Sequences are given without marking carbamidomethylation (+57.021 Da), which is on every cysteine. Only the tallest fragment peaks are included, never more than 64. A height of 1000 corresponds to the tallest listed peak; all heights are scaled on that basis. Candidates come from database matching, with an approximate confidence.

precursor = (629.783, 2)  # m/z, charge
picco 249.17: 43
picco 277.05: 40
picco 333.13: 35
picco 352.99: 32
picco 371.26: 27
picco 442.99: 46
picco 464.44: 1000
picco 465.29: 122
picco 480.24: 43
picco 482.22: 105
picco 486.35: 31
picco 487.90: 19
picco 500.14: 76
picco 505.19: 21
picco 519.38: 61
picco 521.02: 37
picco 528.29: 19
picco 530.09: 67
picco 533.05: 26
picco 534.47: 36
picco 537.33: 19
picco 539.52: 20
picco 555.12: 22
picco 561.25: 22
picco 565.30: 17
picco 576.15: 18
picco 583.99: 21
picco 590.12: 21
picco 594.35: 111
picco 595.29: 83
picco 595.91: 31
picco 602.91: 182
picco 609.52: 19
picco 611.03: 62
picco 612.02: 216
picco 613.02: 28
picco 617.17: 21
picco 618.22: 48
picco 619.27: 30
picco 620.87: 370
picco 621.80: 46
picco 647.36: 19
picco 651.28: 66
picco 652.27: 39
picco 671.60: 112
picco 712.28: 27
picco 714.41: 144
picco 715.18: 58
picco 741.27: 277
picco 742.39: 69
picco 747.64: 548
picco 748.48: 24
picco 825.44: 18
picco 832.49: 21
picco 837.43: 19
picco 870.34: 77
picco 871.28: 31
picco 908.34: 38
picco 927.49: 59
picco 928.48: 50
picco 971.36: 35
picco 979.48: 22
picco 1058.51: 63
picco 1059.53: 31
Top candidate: EASTEFNFADK (99%)
Modifications: none; Explained intensity: 25%; Bond coverage: 7 of 10; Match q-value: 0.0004; Species: Ceratopteris richardii; Neutral mass: 1257.551 Da
Explained peaks: 620.87 precursor-H2O++, 741.27 y6+, 594.35 y5+, 870.34 y7+, 500.14 b5-H2O+, 742.39 y6+ isotope, 1058.51 y9+, 480.24 y4+, 908.34 b8-H2O+, 971.36 y8+, 333.13 y3+, 871.28 y7+ isotope, 1059.53 y9+ isotope, 979.48 b9-H2O+, 647.36 b6-H2O+

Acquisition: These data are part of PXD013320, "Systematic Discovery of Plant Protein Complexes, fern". This sample is of Ceratopteris richardii origin. The sample: run type: fraction series; material: frond extract; extract: native extract, size exclusion chromatography. The proteins had been digested by trypsin. Spectra from Orbitrap Fusion. Fragment m/z values are accurate only to about 0.5.